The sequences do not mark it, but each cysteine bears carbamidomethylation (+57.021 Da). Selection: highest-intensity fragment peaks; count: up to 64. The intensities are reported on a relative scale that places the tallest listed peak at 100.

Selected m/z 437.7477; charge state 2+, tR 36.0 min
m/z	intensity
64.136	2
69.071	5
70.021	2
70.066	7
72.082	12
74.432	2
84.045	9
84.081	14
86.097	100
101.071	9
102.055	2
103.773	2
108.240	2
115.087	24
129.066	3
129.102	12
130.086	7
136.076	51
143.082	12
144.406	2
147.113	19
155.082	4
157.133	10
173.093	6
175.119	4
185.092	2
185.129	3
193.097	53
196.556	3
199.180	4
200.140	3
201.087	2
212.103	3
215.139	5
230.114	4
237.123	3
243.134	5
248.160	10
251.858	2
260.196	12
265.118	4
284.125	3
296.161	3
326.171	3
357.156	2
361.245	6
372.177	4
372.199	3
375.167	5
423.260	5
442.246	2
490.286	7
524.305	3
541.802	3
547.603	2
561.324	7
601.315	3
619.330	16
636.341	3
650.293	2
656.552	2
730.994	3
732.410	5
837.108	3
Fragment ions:
147.113: y1
248.160: y2
361.245: y3
490.286: y4
619.330: y5
732.410: y6
143.082: b2
129.102: y1-H2O
130.086: y1-NH3
601.315: y5-H2O
115.087: a2
372.177: int(IEE)
84.045: immonium E-H2O
84.081: immonium K-NH3
86.097: immonium L/I
102.055: immonium E
Sequence: AAIEELTK, 99%
Modified residues: none | Chemical formula: C38H67N9O14 | Share of listed intensity explained: 47% | Bonds covered: 6 of 7 | From protein: Coronin (coro1a, A0A671YCI7) | Precursor neutral mass: 873.481 Da | Order not fixed by the main ion series: none

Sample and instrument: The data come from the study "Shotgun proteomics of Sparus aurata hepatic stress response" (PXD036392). The sample was prepared from Sparus aurata. Sample details: material: liver; trial: overcrowding; time: 54 days. Proteolysis: trypsin. Recorded on Q Exactive.